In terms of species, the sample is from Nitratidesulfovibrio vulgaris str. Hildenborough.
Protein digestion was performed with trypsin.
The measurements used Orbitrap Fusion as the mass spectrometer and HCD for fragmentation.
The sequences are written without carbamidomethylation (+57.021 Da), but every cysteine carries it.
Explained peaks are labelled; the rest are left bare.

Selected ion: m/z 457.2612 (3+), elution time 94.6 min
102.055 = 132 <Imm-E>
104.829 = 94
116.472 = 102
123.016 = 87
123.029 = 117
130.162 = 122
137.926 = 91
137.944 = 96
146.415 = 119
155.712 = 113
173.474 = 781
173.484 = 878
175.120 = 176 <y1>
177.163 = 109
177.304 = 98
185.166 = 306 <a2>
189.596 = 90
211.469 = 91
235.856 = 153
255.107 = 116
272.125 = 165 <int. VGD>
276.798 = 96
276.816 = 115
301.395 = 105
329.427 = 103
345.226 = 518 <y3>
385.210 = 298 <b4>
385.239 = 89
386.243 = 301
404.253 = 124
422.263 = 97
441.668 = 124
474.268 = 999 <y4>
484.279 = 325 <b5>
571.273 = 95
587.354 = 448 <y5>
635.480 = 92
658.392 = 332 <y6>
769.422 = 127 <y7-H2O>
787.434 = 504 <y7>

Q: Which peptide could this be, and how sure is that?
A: LVGDVVEAIEAVR (confidence 99%)